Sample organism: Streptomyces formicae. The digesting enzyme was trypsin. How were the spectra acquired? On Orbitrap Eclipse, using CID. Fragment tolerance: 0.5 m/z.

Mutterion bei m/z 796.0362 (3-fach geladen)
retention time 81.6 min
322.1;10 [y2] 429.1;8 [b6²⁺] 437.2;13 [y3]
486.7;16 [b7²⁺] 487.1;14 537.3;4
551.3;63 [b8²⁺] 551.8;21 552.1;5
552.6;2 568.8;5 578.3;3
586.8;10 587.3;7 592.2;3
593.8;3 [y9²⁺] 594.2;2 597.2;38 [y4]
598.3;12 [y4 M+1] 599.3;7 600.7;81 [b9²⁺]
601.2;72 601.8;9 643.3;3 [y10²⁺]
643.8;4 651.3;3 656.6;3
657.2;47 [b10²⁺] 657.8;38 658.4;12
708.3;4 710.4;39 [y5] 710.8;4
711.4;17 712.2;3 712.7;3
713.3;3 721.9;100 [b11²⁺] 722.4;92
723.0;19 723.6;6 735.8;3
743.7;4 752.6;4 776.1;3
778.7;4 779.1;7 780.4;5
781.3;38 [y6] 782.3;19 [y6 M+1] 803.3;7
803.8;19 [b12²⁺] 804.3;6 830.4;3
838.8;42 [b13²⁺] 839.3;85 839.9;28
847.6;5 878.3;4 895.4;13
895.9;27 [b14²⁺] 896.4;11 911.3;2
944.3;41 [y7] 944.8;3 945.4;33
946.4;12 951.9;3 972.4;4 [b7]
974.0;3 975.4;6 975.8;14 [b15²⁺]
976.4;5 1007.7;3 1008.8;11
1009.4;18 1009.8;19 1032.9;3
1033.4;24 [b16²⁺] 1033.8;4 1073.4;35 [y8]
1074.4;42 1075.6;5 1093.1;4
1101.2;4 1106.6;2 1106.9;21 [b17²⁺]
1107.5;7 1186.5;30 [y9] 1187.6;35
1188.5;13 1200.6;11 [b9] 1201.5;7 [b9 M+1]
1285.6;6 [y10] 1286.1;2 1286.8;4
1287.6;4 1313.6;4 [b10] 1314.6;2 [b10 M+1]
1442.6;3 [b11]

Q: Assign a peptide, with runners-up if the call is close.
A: [+304.2071]-HGAGDDDEVIEYAIC[+57.0215]DFR
Match confidence: 0.99